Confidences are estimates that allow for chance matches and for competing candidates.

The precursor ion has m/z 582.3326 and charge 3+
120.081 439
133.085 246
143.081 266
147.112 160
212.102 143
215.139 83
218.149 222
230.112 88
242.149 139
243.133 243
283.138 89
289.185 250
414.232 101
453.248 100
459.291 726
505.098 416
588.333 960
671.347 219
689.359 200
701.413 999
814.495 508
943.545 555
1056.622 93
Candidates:
- AASALGAFIELIEGLAAK	99%
Calculated monoisotopic mass: 1743.9771 Da
Error: -0.6 ppm
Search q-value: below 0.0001
Protein match: DNA helicase II (uvrD, Q88C31)
Precursor neutral mass: 1743.976 Da
Peak labels:
147.112  y1+
218.149  y2+
289.185  y3+
459.291  y5+
588.333  y6+
701.413  y7+
814.495  y8+
943.545  y9+
1056.622  y10+
143.081  b2+
230.112  b3+
414.232  b5+
689.359  b8+
212.102  b3-H2O+
283.138  b4-H2O+
453.248  b6-H2O+
671.347  b8-H2O+
215.139  int(IE-CO)
242.149  int(ALG)
243.133  int(IE)
120.081  imm(F)

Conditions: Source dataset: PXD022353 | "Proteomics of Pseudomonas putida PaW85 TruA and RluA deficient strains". This one is from Pseudomonas putida KT2440. The protease used was trypsin. The instrument was LTQ Orbitrap XL.